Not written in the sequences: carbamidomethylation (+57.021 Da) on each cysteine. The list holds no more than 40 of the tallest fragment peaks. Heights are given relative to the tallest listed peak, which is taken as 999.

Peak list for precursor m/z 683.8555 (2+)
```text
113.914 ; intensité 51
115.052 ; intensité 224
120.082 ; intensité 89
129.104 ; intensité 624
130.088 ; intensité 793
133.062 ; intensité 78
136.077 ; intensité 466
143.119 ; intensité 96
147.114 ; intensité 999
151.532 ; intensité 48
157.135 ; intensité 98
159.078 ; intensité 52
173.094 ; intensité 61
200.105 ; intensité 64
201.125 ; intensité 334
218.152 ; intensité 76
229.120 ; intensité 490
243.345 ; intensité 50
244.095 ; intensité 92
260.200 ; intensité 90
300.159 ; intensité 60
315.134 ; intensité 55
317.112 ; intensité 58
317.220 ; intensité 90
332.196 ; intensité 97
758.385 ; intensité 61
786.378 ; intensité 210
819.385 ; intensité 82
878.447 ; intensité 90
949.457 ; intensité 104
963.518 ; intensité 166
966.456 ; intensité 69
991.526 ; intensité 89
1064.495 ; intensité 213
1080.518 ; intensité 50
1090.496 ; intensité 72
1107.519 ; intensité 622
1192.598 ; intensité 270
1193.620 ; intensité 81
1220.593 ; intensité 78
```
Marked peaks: no ion series assigned
Candidate: unassigned
Precursor neutral mass: 1365.696 Da

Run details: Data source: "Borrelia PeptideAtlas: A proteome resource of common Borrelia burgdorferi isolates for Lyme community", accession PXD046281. Sample species: Borreliella burgdorferi. Cultured spirochetes; membrane proteins enriched by surface biotinylation, total proteome fractionated by high pH reversed-phase chromatography; tryptic digests analysed by LC-MS/MS (Q Exactive and other instruments). The sample: strain: B31; time: stationary phase; method: Q Exactive.